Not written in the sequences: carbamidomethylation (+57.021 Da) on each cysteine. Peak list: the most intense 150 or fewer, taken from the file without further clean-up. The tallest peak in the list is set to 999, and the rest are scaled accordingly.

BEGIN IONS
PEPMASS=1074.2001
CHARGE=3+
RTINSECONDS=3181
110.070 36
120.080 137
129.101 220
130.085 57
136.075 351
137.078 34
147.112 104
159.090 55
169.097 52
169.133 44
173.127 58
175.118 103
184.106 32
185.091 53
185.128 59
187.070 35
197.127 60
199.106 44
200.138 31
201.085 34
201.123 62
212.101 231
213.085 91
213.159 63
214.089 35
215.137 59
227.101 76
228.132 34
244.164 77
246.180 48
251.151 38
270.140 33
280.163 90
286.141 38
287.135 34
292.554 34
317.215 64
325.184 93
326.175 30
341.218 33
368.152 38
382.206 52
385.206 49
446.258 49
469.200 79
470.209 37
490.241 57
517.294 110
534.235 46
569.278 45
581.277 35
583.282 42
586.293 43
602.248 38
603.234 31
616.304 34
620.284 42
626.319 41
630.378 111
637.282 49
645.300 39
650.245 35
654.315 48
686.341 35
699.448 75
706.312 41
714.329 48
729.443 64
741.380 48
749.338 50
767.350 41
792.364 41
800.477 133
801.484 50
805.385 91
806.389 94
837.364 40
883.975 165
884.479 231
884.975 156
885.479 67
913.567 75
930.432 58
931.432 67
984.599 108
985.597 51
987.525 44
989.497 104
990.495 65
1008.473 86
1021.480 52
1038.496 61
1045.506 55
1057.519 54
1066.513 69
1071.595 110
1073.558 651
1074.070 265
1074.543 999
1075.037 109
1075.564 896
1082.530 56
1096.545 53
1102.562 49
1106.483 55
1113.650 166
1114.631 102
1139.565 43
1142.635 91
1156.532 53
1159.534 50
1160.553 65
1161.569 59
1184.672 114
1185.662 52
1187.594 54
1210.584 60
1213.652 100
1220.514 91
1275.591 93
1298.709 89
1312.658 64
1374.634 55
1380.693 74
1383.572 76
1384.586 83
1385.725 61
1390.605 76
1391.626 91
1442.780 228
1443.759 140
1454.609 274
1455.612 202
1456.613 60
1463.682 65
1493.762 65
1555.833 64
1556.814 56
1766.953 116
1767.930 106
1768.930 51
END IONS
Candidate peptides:
* SKGM(+15.99)NTAVGDEGGYAPNLGSNAEALAVIAEAVK, probability 0.99
Mods: oxidation on M4; Elemental formula: C136H222N38O50S; Theoretical neutral mass: 3219.5718 Da; Precursor mass error: +2.1 ppm; Explained intensity: 36%; Backbone bonds with an ion: 22 of 32; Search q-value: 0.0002; Precursor neutral mass: 3219.578 Da
Fragment assignments: 136.075 imm Y, 1454.609 b15, 884.479 y18^2 iso1, 1442.780 y15, 129.101 y1-H2O, 1455.612 b15 iso1, 1113.650 y11, 883.975 y18^2, 884.975 y18^2 iso2, 800.477 y8, 1766.953 y18, 1184.672 y12, 630.378 y6, 517.294 y5, 984.599 y10, 147.112 y1, 806.389 b8 iso1, 325.184 internal PNL, 805.385 b8, 1220.514 b13, 1298.709 y13, 1384.586 b14 iso1, 1390.605 b15-CH4SO, 1383.572 b14, 913.567 y9, 885.479 y18^2 iso3, 1555.833 y16, 317.215 y3, 729.443 y7, 1456.613 b15 iso2, 130.085 y1-NH3, 1106.483 b11, 382.206 internal PNLG, 985.597 y10 iso1, 801.484 y8 iso1, 385.206 internal AEAL, 446.258 y4, 246.180 y2, 741.380 b8-CH4SO, 534.235 b5, 199.106 b2-NH3, 583.282 internal PNLGSN, 706.312 b7, 602.248 b13-NH3^2, 228.132 internal AVG, 287.135 internal NTA, 137.078 imm Y iso1

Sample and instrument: Sample conditions: organism: human gut metagenome; material: feces (ex vivo cultured gut microbiota). Enzymatic digestion was performed using trypsin. Spectra were recorded on Orbitrap Exploris 480 using HCD fragmentation.